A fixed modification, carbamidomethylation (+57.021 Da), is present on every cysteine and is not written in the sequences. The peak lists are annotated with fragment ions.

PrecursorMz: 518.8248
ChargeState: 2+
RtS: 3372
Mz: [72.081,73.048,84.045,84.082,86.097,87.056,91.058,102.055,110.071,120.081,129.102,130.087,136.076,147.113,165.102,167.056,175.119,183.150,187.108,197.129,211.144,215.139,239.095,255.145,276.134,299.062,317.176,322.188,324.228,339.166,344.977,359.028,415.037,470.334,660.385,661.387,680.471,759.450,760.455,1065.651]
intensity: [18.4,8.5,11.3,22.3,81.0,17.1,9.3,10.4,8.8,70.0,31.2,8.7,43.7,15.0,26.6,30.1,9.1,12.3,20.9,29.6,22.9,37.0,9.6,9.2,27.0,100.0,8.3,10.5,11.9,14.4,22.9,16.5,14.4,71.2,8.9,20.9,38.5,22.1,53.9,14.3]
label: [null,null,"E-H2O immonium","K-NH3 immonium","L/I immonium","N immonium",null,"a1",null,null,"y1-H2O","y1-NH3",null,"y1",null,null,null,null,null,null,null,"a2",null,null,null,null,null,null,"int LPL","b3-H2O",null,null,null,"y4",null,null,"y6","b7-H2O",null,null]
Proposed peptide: ELNPLPLIK
Reliability: fairly high, 90%
Molecular formula: C49H85N11O13; Mass error: +2.1 ppm; Bond coverage: 3 of 8; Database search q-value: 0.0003; Observed mass: 1035.635 Da; Stretches of unproven order: E1-N3, P4-L5, P6-I8

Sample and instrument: Sample: Schistosoma mansoni. Conditions of this sample: material: esophageal fragment; time: adult, 45 days after mouse infection. Protease: trypsin.